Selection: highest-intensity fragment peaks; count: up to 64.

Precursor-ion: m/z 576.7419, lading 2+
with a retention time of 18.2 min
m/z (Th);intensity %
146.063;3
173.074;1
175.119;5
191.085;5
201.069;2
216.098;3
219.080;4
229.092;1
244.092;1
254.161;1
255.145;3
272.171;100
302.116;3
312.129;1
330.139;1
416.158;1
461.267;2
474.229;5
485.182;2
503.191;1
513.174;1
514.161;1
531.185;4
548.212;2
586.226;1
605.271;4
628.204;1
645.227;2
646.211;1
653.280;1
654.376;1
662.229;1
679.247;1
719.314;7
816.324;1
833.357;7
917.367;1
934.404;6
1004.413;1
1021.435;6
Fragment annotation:
y1 175.119
y2 272.171
y4 474.229
y5 605.271
y6 719.314
y7 833.357
y8 934.404
y9 1021.435
b2 219.080
b5 548.212
b6 679.247
y2-H2O 254.161
y2-NH3 255.145
y7-NH3 816.324
y9-NH3 1004.413
b2-H2O 201.069
b3-H2O 302.116
b4-H2O 416.158
b5-NH3 531.185
b6-NH3 662.229
a2 191.085
int. TN 216.098
int. NN 229.092
int. TNN-H2O 312.129
int. TNN 330.139
Proposed peptide: MSTNNMSDPR 0.99
Modifications: none
Formula: C43H73N15O18S2
Precursor error: -0.6 ppm
Matched intensity: 89%

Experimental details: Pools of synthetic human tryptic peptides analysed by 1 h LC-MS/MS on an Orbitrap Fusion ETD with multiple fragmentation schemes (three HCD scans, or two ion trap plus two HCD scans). Recorded for this sample: run type: standard. Fragment ions were generated by HCD. The sample consists of synthetic peptides.